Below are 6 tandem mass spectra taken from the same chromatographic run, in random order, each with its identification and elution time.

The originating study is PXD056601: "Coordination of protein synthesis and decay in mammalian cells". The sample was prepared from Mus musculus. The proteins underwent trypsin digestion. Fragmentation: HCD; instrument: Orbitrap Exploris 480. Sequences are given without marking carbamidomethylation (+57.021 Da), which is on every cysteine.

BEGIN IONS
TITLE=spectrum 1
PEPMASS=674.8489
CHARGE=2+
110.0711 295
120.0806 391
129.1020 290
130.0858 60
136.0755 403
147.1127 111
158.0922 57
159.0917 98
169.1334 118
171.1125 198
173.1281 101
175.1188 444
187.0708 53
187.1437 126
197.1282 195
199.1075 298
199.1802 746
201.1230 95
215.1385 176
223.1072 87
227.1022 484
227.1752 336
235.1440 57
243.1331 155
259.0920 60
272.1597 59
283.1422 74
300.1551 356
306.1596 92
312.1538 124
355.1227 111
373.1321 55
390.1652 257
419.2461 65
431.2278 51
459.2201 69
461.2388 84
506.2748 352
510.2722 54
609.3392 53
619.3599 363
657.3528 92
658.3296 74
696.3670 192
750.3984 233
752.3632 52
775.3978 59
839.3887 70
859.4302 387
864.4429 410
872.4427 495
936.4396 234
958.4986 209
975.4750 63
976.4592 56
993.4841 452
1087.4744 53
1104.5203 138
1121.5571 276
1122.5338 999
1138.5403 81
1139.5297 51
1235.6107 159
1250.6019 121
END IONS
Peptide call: LLEENMLSLMR
Probability: 0.99
Labelled peaks: 1122.5338 y9, 199.1802 a2, 993.4841 y8, 175.1188 y1, 864.4429 y7, 619.3599 y5, 506.2748 y4, 227.1752 b2, 750.3984 y6, 1235.6107 y10, 1104.5203 y9-H2O, 355.1227 int. EEN-H2O, 306.1596 y2, 419.2461 y3, 975.4750 y8-H2O, 158.0922 y1-NH3, 976.4592 y8-NH3, 373.1321 int. EEN
Recorded at 116.3 min

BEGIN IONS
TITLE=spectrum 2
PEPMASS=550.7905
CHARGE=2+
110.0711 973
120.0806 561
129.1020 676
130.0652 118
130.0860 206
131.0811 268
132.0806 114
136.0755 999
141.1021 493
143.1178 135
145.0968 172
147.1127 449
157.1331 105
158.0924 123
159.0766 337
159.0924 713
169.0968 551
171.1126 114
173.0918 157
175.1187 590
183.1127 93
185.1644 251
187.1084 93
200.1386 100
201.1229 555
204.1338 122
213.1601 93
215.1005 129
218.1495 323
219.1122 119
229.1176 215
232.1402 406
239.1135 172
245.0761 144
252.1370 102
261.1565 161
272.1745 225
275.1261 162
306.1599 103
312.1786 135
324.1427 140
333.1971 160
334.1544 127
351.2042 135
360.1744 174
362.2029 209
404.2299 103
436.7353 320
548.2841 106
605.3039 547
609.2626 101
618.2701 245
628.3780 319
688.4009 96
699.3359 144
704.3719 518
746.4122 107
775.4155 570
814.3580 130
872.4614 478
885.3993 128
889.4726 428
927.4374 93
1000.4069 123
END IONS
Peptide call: VEPAVGWTGGK
Probability: 0.99
Labelled peaks: 159.0924 imm(W), 129.1020 y1-H2O, 775.4155 y8, 201.1229 a2, 605.3039 y6, 704.3719 y7, 872.4614 y9, 147.1127 y1, 436.7353 y9^2+, 229.1176 b2, 362.2029 y4, 130.0860 y1-NH3, 261.1565 y3, 204.1338 y2, 548.2841 y5, 187.1084 y2-NH3
Recorded at 68.8 min

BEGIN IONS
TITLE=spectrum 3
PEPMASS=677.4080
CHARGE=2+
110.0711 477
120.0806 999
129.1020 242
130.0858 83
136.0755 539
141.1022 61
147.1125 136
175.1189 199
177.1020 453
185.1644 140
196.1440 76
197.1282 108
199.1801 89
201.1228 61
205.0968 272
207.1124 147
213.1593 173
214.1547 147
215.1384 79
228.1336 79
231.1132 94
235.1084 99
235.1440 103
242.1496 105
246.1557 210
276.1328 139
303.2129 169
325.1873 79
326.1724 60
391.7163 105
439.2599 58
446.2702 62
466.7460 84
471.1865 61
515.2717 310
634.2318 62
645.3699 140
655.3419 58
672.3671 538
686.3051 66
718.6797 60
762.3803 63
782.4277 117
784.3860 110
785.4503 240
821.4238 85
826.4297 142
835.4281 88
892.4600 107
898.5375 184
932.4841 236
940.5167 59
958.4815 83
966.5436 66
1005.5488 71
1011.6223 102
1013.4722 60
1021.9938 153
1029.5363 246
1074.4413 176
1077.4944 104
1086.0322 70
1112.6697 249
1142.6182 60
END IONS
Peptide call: QLTLLIPETAVR
Probability: 0.99
Labelled peaks: 672.3671 y6, 1112.6697 y10, 785.4503 y7, 175.1189 y1, 898.5375 y8, 214.1547 a2, 242.1496 b2, 1011.6223 y9, 325.1873 b3-H2O, 446.2702 y4, 326.1724 b3-NH3, 655.3419 y6-NH3, 439.2599 b4-NH3
Another precursor seems to contribute: GFAYVQFEDVRDAEDALHNLDRK/4 at m/z 677.83, with 147.1125 y1, 205.0968 b2, 276.1328 b3, 303.2129 y2, 645.3699 y5, 782.4277 y6, 966.5436 y8
Recorded at 111.7 min

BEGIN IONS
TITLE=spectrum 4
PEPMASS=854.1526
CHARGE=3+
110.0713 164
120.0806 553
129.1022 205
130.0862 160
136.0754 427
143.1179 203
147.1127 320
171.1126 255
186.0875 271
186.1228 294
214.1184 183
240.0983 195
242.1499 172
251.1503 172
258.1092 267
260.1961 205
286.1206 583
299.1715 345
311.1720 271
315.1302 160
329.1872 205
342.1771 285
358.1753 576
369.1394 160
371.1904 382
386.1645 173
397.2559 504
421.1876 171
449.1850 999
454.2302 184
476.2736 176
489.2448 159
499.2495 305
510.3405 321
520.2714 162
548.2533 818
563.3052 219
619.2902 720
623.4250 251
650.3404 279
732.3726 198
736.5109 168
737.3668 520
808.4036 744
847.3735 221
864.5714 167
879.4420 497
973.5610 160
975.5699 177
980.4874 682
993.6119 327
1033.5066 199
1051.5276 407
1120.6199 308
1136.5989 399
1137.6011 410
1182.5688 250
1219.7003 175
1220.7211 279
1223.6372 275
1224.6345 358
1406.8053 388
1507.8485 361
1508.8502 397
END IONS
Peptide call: LGQEAIGLSALTGENLEQLLLHLK
Probability: 0.99
Labelled peaks: 397.2559 y3, 1137.6011 b12-NH3, 1508.8502 y13 13C, 1406.8053 y12, 371.1904 int. LEQ, 1507.8485 y13, 299.1715 b3, 993.6119 y8, 510.3405 y4, 147.1127 y1, 499.2495 b5, 1220.7211 y10, 171.1126 b2, 623.4250 y5, 260.1961 y2, 129.1022 y1-H2O, 143.1179 a2, 386.1645 int. GQEA, 242.1499 int. AIG, 736.5109 y6, 864.5714 y7, 110.0713 imm(H), 130.0862 y1-NH3, 315.1302 int. GQE
Recorded at 133.5 min

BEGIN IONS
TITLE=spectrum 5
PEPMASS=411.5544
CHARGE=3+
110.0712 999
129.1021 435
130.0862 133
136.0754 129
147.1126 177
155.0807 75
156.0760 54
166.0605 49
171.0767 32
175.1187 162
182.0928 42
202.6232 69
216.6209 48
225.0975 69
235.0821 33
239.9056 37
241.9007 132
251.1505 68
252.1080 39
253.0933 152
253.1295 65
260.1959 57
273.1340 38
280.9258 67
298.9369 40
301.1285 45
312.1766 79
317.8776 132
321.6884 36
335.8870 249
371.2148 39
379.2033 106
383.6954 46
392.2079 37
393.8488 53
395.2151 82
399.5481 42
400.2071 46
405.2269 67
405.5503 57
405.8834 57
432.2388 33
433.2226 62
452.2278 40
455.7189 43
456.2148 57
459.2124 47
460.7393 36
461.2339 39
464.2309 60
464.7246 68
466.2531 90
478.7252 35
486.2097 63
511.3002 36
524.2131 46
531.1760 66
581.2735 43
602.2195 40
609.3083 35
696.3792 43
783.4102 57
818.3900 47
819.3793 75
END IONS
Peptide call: QALHSGQNHLK
Probability: 0.99
Labelled peaks: 110.0712 imm(H), 129.1021 y1-H2O, 147.1126 y1, 130.0862 y1-NH3, 819.3793 b8-NH3, 433.2226 b4-NH3, 783.4102 y7, 260.1959 y2, 405.8834 prec-NH3^3+, 405.5503 prec-H2O^3+, 216.6209 b4-H2O^2+, 818.3900 b8-H2O, 383.6954 y7-NH3^2+, 696.3792 y6, 182.0928 b2-H2O, 452.2278 y8-NH3^2+, 392.2079 y7^2+, 460.7393 y8^2+, 511.3002 y4, 478.7252 b9-NH3^2+, 432.2388 b4-H2O
Recorded at 33.5 min

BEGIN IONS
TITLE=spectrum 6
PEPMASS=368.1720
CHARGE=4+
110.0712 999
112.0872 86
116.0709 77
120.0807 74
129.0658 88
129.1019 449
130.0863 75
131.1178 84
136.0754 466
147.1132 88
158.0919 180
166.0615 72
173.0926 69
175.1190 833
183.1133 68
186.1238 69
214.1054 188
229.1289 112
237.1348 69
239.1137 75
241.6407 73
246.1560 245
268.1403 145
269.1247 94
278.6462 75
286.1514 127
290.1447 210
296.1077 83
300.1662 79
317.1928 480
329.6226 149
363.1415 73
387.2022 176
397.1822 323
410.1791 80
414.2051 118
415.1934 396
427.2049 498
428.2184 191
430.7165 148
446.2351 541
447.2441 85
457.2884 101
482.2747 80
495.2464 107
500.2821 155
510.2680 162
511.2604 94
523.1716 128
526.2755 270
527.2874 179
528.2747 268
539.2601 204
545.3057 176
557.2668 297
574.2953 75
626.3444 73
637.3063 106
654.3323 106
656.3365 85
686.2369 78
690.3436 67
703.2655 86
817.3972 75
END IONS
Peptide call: LQNHCYQVHDR
Probability: 0.99
Labelled peaks: 110.0712 imm(H), 175.1190 y1, 427.2049 y3, 136.0754 imm(Y), 526.2755 y4, 290.1447 y2, 214.1054 y3^2+, 158.0919 y1-NH3, 637.3063 y5-NH3, 654.3323 y5, 112.0872 imm(R-NH3), 410.1791 y9^3+, 817.3972 y6
Another precursor seems to contribute: ERELQEAAR/3 at m/z 367.86, with 246.1560 y2, 286.1514 b2, 317.1928 y3, 415.1934 b3, 446.2351 y4, 528.2747 b4, 574.2953 y5, 656.3365 b5
Recorded at 38.2 min